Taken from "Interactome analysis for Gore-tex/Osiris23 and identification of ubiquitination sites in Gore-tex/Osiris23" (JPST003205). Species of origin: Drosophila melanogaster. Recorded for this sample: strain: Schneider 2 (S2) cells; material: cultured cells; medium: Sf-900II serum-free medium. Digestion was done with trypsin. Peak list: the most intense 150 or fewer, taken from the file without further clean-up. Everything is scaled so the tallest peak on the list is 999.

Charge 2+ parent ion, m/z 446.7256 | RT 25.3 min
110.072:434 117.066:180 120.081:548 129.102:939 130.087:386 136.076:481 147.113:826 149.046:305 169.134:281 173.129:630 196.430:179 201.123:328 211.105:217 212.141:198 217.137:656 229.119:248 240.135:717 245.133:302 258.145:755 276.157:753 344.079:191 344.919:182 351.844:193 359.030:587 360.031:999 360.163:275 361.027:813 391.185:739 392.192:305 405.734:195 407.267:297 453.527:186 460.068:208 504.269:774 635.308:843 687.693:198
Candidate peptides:
1. GSLMIDEK	high, 99%
Mods: none
Monoisotopic mass: 891.4372 Da
Error: -0.6 ppm
Bonds covered: 5 of 7
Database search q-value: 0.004
Precursor neutral mass: 891.437 Da
Stretches of unproven order: G1-L3
What each peak is: 147.113 is y1, 276.157 is y2, 391.185 is y3, 504.269 is y4, 635.308 is y5, 258.145 is b3, 129.102 is y1-H2O, 130.087 is y1-NH3, 240.135 is b3-H2O, 117.066 is a2, 360.163 is internal MID, 392.192 is y3 13C